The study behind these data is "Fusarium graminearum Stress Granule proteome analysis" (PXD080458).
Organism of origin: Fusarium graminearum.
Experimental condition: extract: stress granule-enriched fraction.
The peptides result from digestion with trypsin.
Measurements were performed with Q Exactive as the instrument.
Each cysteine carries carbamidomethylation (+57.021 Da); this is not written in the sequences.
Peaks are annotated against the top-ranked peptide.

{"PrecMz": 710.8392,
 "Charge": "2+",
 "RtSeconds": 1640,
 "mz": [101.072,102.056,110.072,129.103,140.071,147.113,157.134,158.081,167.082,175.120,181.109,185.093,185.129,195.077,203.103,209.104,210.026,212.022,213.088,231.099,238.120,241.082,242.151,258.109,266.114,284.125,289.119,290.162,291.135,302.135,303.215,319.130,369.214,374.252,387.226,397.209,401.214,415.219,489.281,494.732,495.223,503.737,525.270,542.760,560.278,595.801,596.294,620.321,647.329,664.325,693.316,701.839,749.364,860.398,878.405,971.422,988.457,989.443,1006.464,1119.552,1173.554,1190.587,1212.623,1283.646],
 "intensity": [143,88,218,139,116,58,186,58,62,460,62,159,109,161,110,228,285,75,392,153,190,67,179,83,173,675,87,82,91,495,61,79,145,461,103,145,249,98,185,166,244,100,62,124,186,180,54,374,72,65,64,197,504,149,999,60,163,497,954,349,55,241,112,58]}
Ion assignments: 175.120 -> y_1, 303.215 -> y_2, 374.252 -> y_3, 489.281 -> y_4, 620.321 -> y_5, 749.364 -> y_6, 878.405 -> y_7, 1006.464 -> y_8, 503.737 -> y_8^2, 1119.552 -> y_9, 560.278 -> y_9^2, 1190.587 -> y_10, 595.801 -> y_10^2, 231.099 -> b_2, 302.135 -> b_3, 415.219 -> b_4, 860.398 -> y_7-18, 988.457 -> y_8-18, 989.443 -> y_8-17, 494.732 -> y_8-18^2, 495.223 -> y_8-17^2, 1173.554 -> y_10-17, 213.088 -> b_2-18, 284.125 -> b_3-18, 397.209 -> b_4-18, 525.270 -> b_5-18, 102.056 -> a_1, 203.103 -> a_2, 387.226 -> a_4, 701.839 -> parent-18^2, 157.134 -> AL-28 internal, 185.129 -> AL internal, 242.151 -> LQ internal, 258.109 -> QE internal, 101.072 -> imm Q
Candidate: ETALQEEMDAKR, firm
Modifications: none
Elemental formula: C57H97N17O23S
Mass error: -1.8 ppm
Share of listed intensity explained: 74%
Cleavages seen: 10 of 11
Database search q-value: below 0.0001
From protein: Ribosomal protein L19 (FUG_LOCUS179150, A0A4V6J709)
Protein positions: 2822-2833
Neutral mass: 1419.664 Da